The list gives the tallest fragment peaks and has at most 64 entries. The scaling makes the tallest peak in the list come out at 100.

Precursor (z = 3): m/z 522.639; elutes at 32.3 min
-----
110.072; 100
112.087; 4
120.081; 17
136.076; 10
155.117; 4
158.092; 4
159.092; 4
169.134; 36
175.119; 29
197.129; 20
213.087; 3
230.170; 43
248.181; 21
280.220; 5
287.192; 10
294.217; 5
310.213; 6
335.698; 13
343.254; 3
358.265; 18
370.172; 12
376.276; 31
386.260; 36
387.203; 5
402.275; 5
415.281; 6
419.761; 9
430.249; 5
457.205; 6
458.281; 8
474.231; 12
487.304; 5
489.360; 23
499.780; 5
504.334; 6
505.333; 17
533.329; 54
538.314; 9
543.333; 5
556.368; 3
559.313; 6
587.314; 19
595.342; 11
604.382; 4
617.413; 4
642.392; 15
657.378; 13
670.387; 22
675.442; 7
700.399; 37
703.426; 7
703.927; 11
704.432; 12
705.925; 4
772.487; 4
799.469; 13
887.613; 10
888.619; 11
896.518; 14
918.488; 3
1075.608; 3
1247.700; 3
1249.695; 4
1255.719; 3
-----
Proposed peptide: [TMT6plex]-GVFHPVIISPDR (confidence 0.99)
Modified residues: a TMT 6/10/11-plex tag on the N-terminus | Elemental formula: C70[13C]4H117N18[15N]O18 | Theoretical neutral mass: 1564.8929 Da | Bond coverage: 10 of 11 | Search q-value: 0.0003 | Precursor neutral mass: 1564.895 Da | Stretches of unproven order: P10-D11
Fragment assignments:
-----
110.072; 100 H immonium
112.087; 4 R-17 immonium
120.081; 17 F immonium
136.076; 10 ?
155.117; 4 ?
158.092; 4 y1-17
159.092; 4 ?
169.134; 36 internal PV-28
175.119; 29 y1
197.129; 20 internal PV
213.087; 3 internal PD
230.170; 43 cleaved tag
248.181; 21 ?
280.220; 5 ?
287.192; 10 b1
294.217; 5 ?
310.213; 6 internal PVI
335.698; 13 b4^2
343.254; 3 ?
358.265; 18 a2
370.172; 12 y3-17
376.276; 31 ?
386.260; 36 b2
387.203; 5 y3
402.275; 5 ?
415.281; 6 ?
419.761; 9 ?
430.249; 5 ?
457.205; 6 y4-17
458.281; 8 ?
474.231; 12 y4
487.304; 5 ?
489.360; 23 ?
499.780; 5 ?
504.334; 6 ?
505.333; 17 a3
533.329; 54 b3
538.314; 9 ?
543.333; 5 ?
556.368; 3 ?
559.313; 6 ?
587.314; 19 y5
595.342; 11 ?
604.382; 4 ?
617.413; 4 ?
642.392; 15 a4
657.378; 13 ?
670.387; 22 b4
675.442; 7 ?
700.399; 37 y6
703.426; 7 ?
703.927; 11 ?
704.432; 12 ?
705.925; 4 ?
772.487; 4 ?
799.469; 13 y7
887.613; 10 ?
888.619; 11 ?
896.518; 14 y8
918.488; 3 ?
1075.608; 3 ?
1247.700; 3 ?
1249.695; 4 ?
1255.719; 3 ?
-----

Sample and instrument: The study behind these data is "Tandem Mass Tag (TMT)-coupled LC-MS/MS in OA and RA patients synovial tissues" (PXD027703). Source organism: Homo sapiens. Experimental condition: run type: fraction series; material: synovial tissue; mixed groups: rheumatoid arthritis pools and osteoarthritis pools; extract: high pH reversed-phase peptide fraction. The proteins had been digested by trypsin. Spectra from Q Exactive, fragmentation method HCD.